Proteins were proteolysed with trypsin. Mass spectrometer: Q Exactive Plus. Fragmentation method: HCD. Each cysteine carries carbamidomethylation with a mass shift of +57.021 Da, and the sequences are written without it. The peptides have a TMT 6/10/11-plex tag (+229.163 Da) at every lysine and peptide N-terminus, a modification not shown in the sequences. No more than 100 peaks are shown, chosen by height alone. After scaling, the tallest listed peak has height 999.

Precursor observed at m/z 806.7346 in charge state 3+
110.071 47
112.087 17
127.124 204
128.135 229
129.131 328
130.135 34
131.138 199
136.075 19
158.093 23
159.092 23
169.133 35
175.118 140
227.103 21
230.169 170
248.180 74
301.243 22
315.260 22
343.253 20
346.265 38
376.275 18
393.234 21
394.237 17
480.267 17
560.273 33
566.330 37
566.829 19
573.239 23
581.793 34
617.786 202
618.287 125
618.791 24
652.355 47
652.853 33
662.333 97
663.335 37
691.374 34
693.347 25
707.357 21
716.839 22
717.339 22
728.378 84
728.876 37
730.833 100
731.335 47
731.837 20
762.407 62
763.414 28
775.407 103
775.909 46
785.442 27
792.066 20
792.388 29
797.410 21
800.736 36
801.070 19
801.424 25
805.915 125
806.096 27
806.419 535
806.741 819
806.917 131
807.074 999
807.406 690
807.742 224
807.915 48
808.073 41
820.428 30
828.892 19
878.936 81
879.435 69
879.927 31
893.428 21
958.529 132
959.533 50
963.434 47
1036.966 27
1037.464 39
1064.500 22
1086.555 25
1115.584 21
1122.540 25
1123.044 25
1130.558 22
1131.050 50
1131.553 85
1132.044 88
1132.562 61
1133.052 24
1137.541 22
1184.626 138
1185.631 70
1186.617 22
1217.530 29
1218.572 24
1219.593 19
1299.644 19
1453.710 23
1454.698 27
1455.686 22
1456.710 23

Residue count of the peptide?
Peptide length = 19 residues.

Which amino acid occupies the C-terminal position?
The residue is arginine (R).

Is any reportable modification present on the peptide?
Yes. Mods: dioxidation on W2.

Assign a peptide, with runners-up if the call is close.
VW[Dioxidation]DWDRDPEPVAGATSTVR 0.90

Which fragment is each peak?
immonium R-NH3 at 112.09; reporter ion at 127.12; reporter ion at 128.14; reporter ion at 129.13; reporter ion at 130.14; reporter ion at 131.14; y(1)-NH3 at 158.09; immonium W at 159.09; y(1) at 175.12; internal-PE at 227.10; cleaved tag at 230.17; a(1) at 301.24; b(6)++ at 560.27; internal-DWDR at 573.24; b(7)++ at 617.79; b(7)++ 13C at 618.29; b(7)++ 13C2 at 618.79; b(3) at 662.33; b(3) 13C at 663.34; y(7) at 691.37; y(14)++ at 728.38; y(14)++ 13C at 728.88; b(9)++ at 730.83; b(9)++ 13C at 731.34; b(9)++ 13C2 at 731.84; y(8) at 762.41; y(8) 13C at 763.41; prec-H2O+++ at 800.74; prec-H2O+++ 13C at 801.07; b(11)++ at 828.89; y(16)++ at 878.94; y(16)++ 13C at 879.44; y(10) at 958.53; y(10) 13C at 959.53; b(5) at 963.43; y(18)-NH3++ at 1036.97; y(18)-NH3++ 13C at 1037.46; b(17)-NH3++ at 1064.50; b(18)++ at 1122.54; b(18)++ 13C at 1123.04; y(12) at 1184.63; y(12) 13C at 1185.63; b(7)-NH3 at 1217.53; y(13) at 1299.64

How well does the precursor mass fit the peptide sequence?
The theoretical value, m/z 806.7344, yields a relative error of +0.2 ppm.